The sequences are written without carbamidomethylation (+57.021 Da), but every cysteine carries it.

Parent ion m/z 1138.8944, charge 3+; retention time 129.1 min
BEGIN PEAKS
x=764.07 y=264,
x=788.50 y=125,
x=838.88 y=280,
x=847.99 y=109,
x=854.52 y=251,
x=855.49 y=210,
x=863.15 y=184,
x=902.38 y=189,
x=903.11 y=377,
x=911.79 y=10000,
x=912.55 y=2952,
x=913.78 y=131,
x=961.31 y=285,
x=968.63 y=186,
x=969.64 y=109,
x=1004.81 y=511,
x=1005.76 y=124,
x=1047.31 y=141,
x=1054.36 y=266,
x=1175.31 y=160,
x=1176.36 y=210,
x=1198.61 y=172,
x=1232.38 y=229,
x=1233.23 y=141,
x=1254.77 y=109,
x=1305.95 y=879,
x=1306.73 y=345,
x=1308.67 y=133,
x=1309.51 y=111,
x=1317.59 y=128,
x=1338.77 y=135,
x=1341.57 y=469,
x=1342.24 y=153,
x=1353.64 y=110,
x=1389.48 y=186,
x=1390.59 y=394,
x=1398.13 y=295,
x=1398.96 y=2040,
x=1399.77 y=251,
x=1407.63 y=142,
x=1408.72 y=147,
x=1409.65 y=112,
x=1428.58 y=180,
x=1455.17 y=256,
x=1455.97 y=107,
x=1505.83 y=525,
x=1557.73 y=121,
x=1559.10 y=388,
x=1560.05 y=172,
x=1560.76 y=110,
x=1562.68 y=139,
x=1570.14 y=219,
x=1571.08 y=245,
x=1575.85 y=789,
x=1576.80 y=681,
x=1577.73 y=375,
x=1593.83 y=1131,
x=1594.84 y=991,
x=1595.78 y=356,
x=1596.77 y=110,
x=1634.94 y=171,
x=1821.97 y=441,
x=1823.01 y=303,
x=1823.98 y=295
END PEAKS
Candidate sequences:
1) YIETINAFNNQVSVPPTSWTNAIMYHFEK - high, 99%
Modifications: none
Chemical formula: C157H228N38O46S
Backbone bonds with an ion: 8 of 28
Protein match: Probable lipoprotein (lemA, Q6MNN7)
Protein positions: 146-174
Taxon: Bdellovibrio bacteriovorus
Measured neutral mass: 3413.661 Da
Order not shown by the fragments: Y1-I5, N6-A7, N9-Q11, P15-T17, S18-K29
Fragment assignments: 911.79 is y15++; 1593.83 is b14; 1594.84 is b14 isotope; 1305.95 is y22++; 1575.85 is b14-H2O; 1004.81 is y17++; 1821.97 is y15; 1390.59 is b12-NH3; 1823.01 is y15 isotope; 1398.13 is y24++; 961.31 is y16++; 1054.36 is y18++; 764.07 is y12++; 1232.38 is y21++

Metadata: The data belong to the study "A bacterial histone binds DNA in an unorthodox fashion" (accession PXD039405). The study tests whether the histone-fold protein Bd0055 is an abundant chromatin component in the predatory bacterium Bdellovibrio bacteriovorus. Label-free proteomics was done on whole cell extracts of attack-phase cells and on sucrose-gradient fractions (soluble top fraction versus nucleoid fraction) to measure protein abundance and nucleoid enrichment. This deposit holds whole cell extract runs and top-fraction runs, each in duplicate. Recorded for this sample: organism: Bdellovibrio bacteriovorus; material: cells; extract: sucrose gradient top fraction (soluble cytosolic proteins); method: LTQ Orbitrap Velos, CID, 120 min stepped gradient. The proteins were cleaved with trypsin. Frag. method: CID. Fragments were measured at unit resolution, so match them within 0.5 m/z.